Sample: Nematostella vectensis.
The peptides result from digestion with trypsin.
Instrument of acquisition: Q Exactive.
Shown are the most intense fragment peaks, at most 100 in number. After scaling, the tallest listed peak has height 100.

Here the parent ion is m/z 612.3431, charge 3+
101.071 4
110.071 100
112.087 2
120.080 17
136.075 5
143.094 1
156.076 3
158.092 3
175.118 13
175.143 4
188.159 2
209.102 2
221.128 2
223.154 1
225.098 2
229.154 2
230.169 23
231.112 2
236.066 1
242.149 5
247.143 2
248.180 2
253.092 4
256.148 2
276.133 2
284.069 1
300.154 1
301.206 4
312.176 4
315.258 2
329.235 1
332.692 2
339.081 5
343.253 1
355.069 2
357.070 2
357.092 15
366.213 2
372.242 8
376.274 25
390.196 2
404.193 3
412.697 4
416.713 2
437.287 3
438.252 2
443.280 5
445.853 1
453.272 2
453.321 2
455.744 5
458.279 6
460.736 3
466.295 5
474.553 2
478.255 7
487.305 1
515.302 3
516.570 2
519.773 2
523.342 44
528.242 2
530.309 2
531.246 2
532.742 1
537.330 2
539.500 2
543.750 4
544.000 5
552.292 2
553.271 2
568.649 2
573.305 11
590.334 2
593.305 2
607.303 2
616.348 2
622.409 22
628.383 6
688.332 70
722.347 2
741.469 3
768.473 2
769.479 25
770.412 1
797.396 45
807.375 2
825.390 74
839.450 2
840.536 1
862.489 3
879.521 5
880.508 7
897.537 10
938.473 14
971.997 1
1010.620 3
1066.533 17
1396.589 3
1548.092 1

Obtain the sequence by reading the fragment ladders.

A neutral mass of 1834.007 Da follows from the precursor at m/z 612.3431 with charge 3+.

Series: y; read from: C-terminus; start: water plus a proton (19.018):
y1 376.274: +357.256 = K(+229.16)
y2 523.342: +147.068 = F
y3 622.409: +99.067 = V
y4 769.479: +147.070 = F
y5 897.537: +128.058 = Q
y6 1010.620: +113.083 = L/I
The whole peptide (MH+) lies 824.39 above the last y ion, matching a gap of unknown composition

From the N-terminus, the b series, with one proton (1.007) as its origin:
b1 343.253: +342.246 = L/I with the terminal +229.16
b2 458.279: +115.026 = D
b3 573.305: +115.026 = D
b4 688.332: +115.027 = D
b5 825.390: +137.058 = H
b6 938.473: +113.083 = L/I
b7 1066.533: +128.060 = Q

The matched sequence, [+229.1629]-IDDDHLQFVFK[+229.1629], has a theoretical mass of 1834.003 Da. These steps cannot tell L from I.

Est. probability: 99%
Annotated peaks: 110.071 (immonium H) | 825.390 (b5) | 688.332 (b4) | 797.396 (a5) | 523.342 (y2) | 769.479 (y4) | 376.274 (y1) | 230.169 (cleaved tag) | 622.409 (y3) | 120.080 (immonium F) | 1066.533 (b7) | 938.473 (b6) | 573.305 (b3) | 897.537 (y5) | 880.508 (y5-NH3) | 458.279 (b2) | 242.149 (internal LQ) | 101.071 (immonium Q) | 253.092 (internal DH) | 404.193 (b5-H2O++) | 1010.620 (y6) | 460.736 (b6-H2O++) | 807.375 (b5-H2O) | 225.098 (internal DH-CO) | 607.303 (b8++) | 315.258 (a1) | 247.143 (internal FV) | 276.133 (internal QF) | 343.253 (b1)